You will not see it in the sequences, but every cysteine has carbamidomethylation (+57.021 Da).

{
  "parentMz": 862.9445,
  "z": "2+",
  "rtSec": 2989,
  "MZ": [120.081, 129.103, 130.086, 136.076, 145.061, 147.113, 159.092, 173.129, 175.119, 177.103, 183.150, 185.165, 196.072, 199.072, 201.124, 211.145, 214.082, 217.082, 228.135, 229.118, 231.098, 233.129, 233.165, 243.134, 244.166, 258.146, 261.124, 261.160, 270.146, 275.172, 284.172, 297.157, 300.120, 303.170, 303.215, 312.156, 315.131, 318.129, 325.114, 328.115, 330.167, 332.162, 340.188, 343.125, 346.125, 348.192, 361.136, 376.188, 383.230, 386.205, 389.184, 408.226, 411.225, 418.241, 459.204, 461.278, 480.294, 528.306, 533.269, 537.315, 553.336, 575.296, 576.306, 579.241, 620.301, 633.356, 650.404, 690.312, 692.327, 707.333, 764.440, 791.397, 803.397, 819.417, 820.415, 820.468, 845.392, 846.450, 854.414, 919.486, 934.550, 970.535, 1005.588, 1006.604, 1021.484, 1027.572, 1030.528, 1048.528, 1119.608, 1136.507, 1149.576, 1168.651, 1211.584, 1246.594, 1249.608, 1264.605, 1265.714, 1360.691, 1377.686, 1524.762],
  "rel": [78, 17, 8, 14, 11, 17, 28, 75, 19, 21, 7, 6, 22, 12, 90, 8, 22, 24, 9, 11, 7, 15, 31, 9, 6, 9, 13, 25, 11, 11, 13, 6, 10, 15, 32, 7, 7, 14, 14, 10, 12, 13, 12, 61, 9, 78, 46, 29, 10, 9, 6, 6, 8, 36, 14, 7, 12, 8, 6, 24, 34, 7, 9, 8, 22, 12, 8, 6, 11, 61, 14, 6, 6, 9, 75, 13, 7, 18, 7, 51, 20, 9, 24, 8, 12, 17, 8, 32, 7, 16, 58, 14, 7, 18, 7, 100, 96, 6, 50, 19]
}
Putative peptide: SLFLDTEVLSSDDRK
Certainty: fairly confident, 90%
Close rivals: none
Elemental formula: C74H121N19O28 | Theoretical neutral mass: 1723.8628 Da | Precursor mass error: +6.7 ppm | Protein: Pogo transposable element with ZNF domain (POGZ, Q7Z3K3) | Position in protein: 1129-1143 | Neutral mass: 1723.874 Da
Labelled peaks:
- immonium F, 120.081
- y1-H2O, 129.103
- y1-NH3, 130.086
- y1, 147.113
- a2, 173.129
- int DT-H2O, 199.072
- b2, 201.124
- int DT, 217.082
- int LD, 229.118
- int TE, 231.098
- int LF-CO, 233.165
- int LF, 261.160
- y2, 303.215
- int LDT-H2O, 312.156
- int DTE-H2O, 328.115
- int LDT, 330.167
- int DTE, 346.125
- b3, 348.192
- int FLD, 376.188
- y3, 418.241
- b4, 461.278
- y4, 533.269
- y10++, 575.296
- b5, 576.306
- y5, 620.301
- y6-NH3, 690.312
- y6, 707.333
- y7-NH3, 803.397
- y14++, 819.417
- y7, 820.415
- y8, 919.486
- y9, 1048.528
- y10, 1149.576
- y11-H2O, 1246.594
- y11, 1264.605
- y12, 1377.686
- y13, 1524.762

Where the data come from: Sample species: Homo sapiens. The sample: clinical group: histologically normal; time: adult; material: monocytes; extract: basic reversed-phase peptide fractionation; method: basic reversed-phase fractionation, LTQ Orbitrap Elite; fraction: 13. Fragmentation = HCD.